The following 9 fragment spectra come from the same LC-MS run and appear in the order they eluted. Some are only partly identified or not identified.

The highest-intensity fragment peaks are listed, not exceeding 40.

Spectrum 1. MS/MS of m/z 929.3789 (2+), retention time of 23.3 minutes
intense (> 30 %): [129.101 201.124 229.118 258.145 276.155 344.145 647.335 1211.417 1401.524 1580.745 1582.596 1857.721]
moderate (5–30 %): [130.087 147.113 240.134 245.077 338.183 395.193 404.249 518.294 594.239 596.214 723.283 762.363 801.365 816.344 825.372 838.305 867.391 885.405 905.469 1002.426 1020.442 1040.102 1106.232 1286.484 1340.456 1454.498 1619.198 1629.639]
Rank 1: VEDLDEDEEDENKEK and a sodium ion in place of a proton (+21.982 Da), position not fixed by the fragments (fairly confident, 90%)
Peak annotations:
m/z 129.101: y(1)-H2O
m/z 130.087: y(1)-NH3
m/z 147.113: y(1)
m/z 201.124: a(2)
m/z 229.118: b(2)
m/z 245.077: int. ED
m/z 258.145: y(2)-H2O
m/z 276.155: y(2)
m/z 344.145: b(3)
m/z 404.249: y(3)
m/z 518.294: y(4)
m/z 647.335: y(5)
m/z 723.283: b(6)
m/z 762.363: y(6)
m/z 838.305: b(7)
m/z 1002.426: y(8)-H2O
m/z 1020.442: y(8)
m/z 1211.417: b(10)
m/z 1286.484: y(10)
m/z 1340.456: b(11)
m/z 1401.524: y(11)
m/z 1454.498: b(12)
m/z 1582.596: b(13)
m/z 1629.639: y(13)

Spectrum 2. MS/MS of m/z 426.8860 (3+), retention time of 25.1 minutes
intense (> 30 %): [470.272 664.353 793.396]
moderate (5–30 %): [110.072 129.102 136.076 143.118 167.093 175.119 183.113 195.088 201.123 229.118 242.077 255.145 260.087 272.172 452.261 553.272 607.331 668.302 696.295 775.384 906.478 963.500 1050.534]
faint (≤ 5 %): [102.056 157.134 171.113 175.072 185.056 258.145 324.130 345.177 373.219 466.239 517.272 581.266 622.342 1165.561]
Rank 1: IDSGLEGHPTPR (leaning, 75%); alternatively none of these (doubtful, 25%)
Peak annotations:
m/z 102.056: immonium E
m/z 110.072: immonium H
m/z 143.118: int. GL-CO
m/z 167.093: int. GH-CO
m/z 171.113: int. GL
m/z 175.119: y(1)
m/z 195.088: int. GH
m/z 201.123: a(2)
m/z 229.118: b(2)
m/z 242.077: int. DSG-H2O
m/z 255.145: y(2)-NH3
m/z 258.145: int. SGL
m/z 260.087: int. DSG
m/z 272.172: y(2)
m/z 324.130: int. EGH
m/z 373.219: y(3)
m/z 452.261: y(4)-H2O
m/z 470.272: y(4)
m/z 607.331: y(5)
m/z 664.353: y(6)
m/z 775.384: y(7)-H2O
m/z 793.396: y(7)
m/z 906.478: y(8)
m/z 963.500: y(9)
m/z 1050.534: y(10)
m/z 1165.561: y(11)

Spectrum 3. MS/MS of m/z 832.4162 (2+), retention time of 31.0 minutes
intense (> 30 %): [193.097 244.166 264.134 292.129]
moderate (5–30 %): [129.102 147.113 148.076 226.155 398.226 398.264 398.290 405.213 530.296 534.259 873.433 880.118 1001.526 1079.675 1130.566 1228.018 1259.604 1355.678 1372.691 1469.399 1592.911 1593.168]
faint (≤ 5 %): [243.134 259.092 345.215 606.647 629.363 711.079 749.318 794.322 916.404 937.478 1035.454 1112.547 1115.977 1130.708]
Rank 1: [Carbamidomethyl]-YALEEKDEVANTPK (leaning, 70%); alternatively none of these (doubtful, 30%)
Peak annotations:
m/z 129.102: y(1)-H2O
m/z 147.113: y(1)
m/z 193.097: a(1)
m/z 226.155: y(2)-H2O
m/z 243.134: int. LE
m/z 244.166: y(2)
m/z 259.092: int. EE
m/z 264.134: a(2)
m/z 292.129: b(2)
m/z 345.215: y(3)
m/z 405.213: b(3)
m/z 530.296: y(5)
m/z 534.259: b(4)
m/z 629.363: y(6)
m/z 873.433: y(8)
m/z 1001.526: y(9)
m/z 1035.454: b(8)
m/z 1112.547: y(10)-H2O
m/z 1130.566: y(10)
m/z 1259.604: y(11)
m/z 1355.678: y(12)-NH3
m/z 1372.691: y(12)

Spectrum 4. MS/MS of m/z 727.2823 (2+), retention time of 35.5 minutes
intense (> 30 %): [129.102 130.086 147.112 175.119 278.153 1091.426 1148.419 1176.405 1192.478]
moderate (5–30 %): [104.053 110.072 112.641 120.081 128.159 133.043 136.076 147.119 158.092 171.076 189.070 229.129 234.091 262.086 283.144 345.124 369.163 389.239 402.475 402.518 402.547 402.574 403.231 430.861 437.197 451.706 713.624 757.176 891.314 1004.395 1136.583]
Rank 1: C[Carbamidomethyl]TTSIC[Carbamidomethyl]NMGEMK with a sodium ion in place of a proton (+21.982 Da) (unlocalised) (fairly confident, 90%)
Peak annotations:
m/z 104.053: immonium M
m/z 129.102: y(1)-H2O
m/z 130.086: y(1)-NH3
m/z 133.043: a(1)
m/z 147.112: y(1)
m/z 189.070: int. MG
m/z 234.091: a(2)
m/z 262.086: b(2)
m/z 278.153: y(2)
m/z 345.124: b(3)-H2O
m/z 891.314: y(7)
m/z 1004.395: y(8)
m/z 1091.426: y(9)
m/z 1148.419: a(10)
m/z 1176.405: b(10)
m/z 1192.478: y(10)

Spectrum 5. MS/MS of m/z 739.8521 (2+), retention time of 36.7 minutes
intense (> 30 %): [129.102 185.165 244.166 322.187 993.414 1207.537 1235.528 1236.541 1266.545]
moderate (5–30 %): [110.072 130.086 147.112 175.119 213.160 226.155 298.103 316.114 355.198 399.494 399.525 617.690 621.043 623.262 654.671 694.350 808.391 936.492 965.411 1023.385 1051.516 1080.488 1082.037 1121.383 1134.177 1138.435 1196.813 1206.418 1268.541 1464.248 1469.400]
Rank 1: VIGEAEENEIEPK plus a sodium ion in place of a proton (+21.982 Da), site not determined (tentative, 40%); alternatively none of these (tentative, 60%)
Peak annotations:
m/z 129.102: y(1)-H2O
m/z 130.086: y(1)-NH3
m/z 147.112: y(1)
m/z 185.165: a(2)
m/z 213.160: b(2)
m/z 226.155: y(2)-H2O
m/z 244.166: y(2)
m/z 355.198: y(3)-H2O
m/z 993.414: b(9)
m/z 1080.488: y(9)
m/z 1266.545: y(11)

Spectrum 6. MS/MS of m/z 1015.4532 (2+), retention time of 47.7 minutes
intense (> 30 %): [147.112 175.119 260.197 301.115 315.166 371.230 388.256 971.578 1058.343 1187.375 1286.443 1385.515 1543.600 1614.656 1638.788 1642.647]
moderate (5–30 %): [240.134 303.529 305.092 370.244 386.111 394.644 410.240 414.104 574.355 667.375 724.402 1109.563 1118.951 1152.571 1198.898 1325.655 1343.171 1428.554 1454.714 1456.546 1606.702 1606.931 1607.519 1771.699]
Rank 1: SGC[Carbamidomethyl]SPSESEDEVVASVQLK + a sodium ion in place of a proton (+21.982 Da) (site open) (fairly confident, 90%)
Peak annotations:
m/z 147.112: y(1)
m/z 260.197: y(2)
m/z 305.092: b(3)
m/z 315.166: int. SVQ
m/z 370.244: y(3)-H2O
m/z 371.230: y(3)-NH3
m/z 388.256: y(3)
m/z 574.355: y(5)
m/z 1058.343: b(10)
m/z 1187.375: b(11)
m/z 1286.443: b(12)
m/z 1325.655: y(12)
m/z 1385.515: b(13)
m/z 1428.554: a(14)
m/z 1454.714: y(13)
m/z 1456.546: b(14)
m/z 1543.600: b(15)
m/z 1614.656: a(16)
m/z 1638.788: y(15)
m/z 1642.647: b(16)

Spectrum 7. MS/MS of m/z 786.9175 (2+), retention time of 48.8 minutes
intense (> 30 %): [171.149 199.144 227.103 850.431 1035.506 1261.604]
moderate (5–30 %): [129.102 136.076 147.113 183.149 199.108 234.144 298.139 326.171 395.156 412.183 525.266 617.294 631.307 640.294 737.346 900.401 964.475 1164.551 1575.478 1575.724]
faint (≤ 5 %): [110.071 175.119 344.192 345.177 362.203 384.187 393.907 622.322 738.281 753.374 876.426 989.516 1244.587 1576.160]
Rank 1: VVIPEANPIDYQSK (confident, 99%)
Peak annotations:
m/z 129.102: y(1)-H2O
m/z 136.076: immonium Y
m/z 147.113: y(1)
m/z 171.149: a(2)
m/z 199.108: int. PE-CO
m/z 199.144: b(2)
m/z 227.103: int. PE
m/z 234.144: y(2)
m/z 298.139: int. PEA
m/z 326.171: int. PID
m/z 344.192: y(3)-H2O
m/z 345.177: y(3)-NH3
m/z 362.203: y(3)
m/z 412.183: int. PEAN
m/z 525.266: y(4)
m/z 617.294: int. PIDYQ
m/z 622.322: int. PEANPI
m/z 631.307: y(11)^2
m/z 640.294: y(5)
m/z 753.374: y(6)
m/z 850.431: y(7)
m/z 964.475: y(8)
m/z 1035.506: y(9)
m/z 1164.551: y(10)
m/z 1244.587: y(11)-NH3
m/z 1261.604: y(11)

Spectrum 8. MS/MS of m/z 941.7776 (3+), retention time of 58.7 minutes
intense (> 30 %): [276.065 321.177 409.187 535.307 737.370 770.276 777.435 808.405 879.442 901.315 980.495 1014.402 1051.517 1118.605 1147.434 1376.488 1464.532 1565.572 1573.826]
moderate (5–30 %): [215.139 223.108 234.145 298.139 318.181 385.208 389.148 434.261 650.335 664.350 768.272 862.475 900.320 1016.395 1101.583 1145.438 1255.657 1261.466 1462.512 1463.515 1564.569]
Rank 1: LGVDC[Carbamidomethyl]LNVGTNDM[Oxidation]YHQNVLETLSSK (fairly confident, 90%)
Peak annotations:
m/z 234.145: y(2)
m/z 321.177: y(3)
m/z 385.208: b(4)
m/z 389.148: int. DC[Carbamidomethyl]L
m/z 434.261: y(4)
m/z 535.307: y(5)
m/z 664.350: y(6)
m/z 777.435: y(7)
m/z 1101.583: y(10)-NH3
m/z 1118.605: y(10)
m/z 1255.657: y(11)

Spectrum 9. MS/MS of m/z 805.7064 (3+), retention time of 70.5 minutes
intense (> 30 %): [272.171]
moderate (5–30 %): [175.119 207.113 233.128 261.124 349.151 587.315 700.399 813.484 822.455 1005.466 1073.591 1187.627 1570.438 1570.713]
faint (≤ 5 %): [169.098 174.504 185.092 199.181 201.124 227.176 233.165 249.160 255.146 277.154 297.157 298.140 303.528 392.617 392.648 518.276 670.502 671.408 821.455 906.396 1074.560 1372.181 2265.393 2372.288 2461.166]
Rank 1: SFNM[Oxidation]SIDDNDGEPYLILSDPR selected as M+1 (fairly confident, 85%); alternatively none of these (doubtful, 15%)
Peak annotations:
m/z 175.119: y(1)
m/z 199.181: int. LI-CO
m/z 201.124: int. SI
m/z 207.113: a(2)
m/z 227.176: int. LI
m/z 233.128: int. PY-CO
m/z 249.160: int. YL-CO
m/z 255.146: y(2)-NH3
m/z 261.124: int. PY
m/z 272.171: y(2)
m/z 277.154: int. YL
m/z 349.151: b(3)
m/z 587.315: y(5)
m/z 700.399: y(6)
m/z 813.484: y(7)
m/z 1073.591: y(9)

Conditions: This one is from Schistosoma mansoni. Recorded for this sample: material: esophageal fragment; time: adult, 45 days after mouse infection. Digestion enzyme: trypsin.